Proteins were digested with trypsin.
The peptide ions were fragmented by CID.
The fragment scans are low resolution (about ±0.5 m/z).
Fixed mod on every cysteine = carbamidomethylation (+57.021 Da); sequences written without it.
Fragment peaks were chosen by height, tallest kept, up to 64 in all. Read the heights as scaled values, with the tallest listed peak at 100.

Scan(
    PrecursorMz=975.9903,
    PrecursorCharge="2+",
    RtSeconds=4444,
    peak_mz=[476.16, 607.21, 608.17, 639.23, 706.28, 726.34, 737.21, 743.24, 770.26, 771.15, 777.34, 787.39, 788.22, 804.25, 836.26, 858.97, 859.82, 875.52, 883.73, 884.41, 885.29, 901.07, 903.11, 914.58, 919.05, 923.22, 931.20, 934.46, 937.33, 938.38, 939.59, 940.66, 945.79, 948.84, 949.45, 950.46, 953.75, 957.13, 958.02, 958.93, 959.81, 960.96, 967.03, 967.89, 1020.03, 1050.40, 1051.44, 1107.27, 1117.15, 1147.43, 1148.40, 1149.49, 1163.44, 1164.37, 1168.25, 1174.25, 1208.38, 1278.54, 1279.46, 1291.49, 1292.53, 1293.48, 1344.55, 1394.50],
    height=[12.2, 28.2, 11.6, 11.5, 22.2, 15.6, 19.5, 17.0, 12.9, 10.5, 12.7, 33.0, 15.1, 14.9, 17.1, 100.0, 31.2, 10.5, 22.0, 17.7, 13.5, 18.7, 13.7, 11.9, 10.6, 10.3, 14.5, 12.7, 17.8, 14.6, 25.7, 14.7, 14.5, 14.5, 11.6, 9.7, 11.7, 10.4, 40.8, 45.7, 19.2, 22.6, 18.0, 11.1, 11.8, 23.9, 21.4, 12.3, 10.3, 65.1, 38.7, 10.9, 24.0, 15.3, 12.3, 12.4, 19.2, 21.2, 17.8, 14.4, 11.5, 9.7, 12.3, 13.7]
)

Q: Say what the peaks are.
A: 476.16 -> y4+; 607.21 -> y5+; 706.28 -> y6+; 777.34 -> y7+; 937.33 -> y8+; 1050.40 -> y9+; 1163.44 -> y10+; 1291.49 -> y11+; 788.22 -> b7+; 1344.55 -> b12+; 770.26 -> b7-H2O+; 967.03 -> precursor-H2O++; 608.17 -> y5+ iso1; 1164.37 -> y10+ iso1; 1292.53 -> y11+ iso1

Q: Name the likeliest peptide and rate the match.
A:
- IAMENTQILCAVMLDTK (high)

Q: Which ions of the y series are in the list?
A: y4, y5, y6, y7, y8, y9, y10 and y11.